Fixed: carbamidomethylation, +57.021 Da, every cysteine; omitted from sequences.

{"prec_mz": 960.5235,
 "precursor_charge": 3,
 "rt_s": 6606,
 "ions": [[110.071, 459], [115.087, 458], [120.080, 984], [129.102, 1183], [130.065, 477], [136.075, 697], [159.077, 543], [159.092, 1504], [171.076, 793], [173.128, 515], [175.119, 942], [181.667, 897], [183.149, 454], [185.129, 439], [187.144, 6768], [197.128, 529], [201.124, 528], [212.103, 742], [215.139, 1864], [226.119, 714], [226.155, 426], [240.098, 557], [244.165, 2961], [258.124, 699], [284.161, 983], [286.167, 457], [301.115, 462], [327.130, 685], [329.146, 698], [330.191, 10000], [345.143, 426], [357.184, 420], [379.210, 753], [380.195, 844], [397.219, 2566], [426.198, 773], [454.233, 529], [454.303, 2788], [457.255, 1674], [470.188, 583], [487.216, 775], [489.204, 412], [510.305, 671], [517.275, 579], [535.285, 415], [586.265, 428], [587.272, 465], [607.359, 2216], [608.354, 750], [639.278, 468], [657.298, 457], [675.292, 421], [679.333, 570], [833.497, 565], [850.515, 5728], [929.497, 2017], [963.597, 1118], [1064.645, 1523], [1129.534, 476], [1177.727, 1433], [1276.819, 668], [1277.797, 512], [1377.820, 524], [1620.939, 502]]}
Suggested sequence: TLSTSADNVWAIGDATVLTLPNGKPLPK - very likely, 90%
Calculated mass: 2878.5440 Da
Backbone bonds with an ion: 8 of 27
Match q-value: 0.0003
From protein: Possible dehydrogenase/reductase (Rv0331, O07255)
Position in protein: 276-303
Neutral mass: 2878.549 Da
Marked peaks: y1-H2O 129.10, int. SA 159.08, imm. W 159.09, int. LS-CO 173.13, int. AI 185.13, a2 187.14, b2-H2O 197.13, int. LS 201.12, int. PN 212.10, b2 215.14, y2-H2O 226.16, y2 244.17, int. WA 258.12, b3-H2O 284.16, int. ADN 301.12, int. DNV 329.15, int. GDAT 345.14, int. PNGK 397.22, y4 454.30, int. PNGKPL 607.36, y8 850.52, y9 963.60, y10 1064.65, y11 1177.73, y16 1620.94

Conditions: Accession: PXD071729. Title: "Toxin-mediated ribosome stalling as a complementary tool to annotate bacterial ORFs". The material is from Mycobacterium tuberculosis H37Rv. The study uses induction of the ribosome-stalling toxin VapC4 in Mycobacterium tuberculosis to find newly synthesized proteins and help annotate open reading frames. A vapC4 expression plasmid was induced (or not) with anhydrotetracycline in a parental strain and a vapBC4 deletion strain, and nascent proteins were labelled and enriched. Digested with trypsin. Tandem mass spectra were obtained on Orbitrap Eclipse.